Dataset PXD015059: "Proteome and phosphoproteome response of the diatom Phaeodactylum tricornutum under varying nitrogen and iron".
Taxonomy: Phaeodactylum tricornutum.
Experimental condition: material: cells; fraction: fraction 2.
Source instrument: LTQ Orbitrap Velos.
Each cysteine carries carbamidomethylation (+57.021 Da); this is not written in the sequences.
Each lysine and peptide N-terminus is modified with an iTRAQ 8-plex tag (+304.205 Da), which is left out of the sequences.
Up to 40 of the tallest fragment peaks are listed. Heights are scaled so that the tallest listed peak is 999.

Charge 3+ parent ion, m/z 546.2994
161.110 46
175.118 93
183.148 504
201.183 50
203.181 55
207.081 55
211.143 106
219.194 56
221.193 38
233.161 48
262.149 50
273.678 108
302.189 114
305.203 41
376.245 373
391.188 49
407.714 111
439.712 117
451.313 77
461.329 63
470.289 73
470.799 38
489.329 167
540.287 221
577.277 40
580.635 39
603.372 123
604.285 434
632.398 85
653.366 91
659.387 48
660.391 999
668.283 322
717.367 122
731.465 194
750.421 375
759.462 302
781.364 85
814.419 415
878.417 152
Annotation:
b5	660.39
PI-28 internal	183.15
y6-64	604.29
y8-64	814.42
b1	376.25
y6	668.28
b6	759.46
parent-18^3	540.29
a6	731.47
b2	489.33
y8	878.42
b4	603.37
y7-64	717.37
y8^2	439.71
y8-64^2	407.71
PI internal	211.14
y1	175.12
y7	781.36
a5	632.40
a2	461.33
y7^2	391.19
Putative peptide: ALGGGVPIGAM[Oxidation]M[Oxidation]AR (99%)
PTMs: oxidation on M11 and oxidation on M12 | Calculated monoisotopic mass: 1635.8743 Da | Error: +1.2 ppm | Bond coverage: 8 of 13 | Observed mass: 1635.876 Da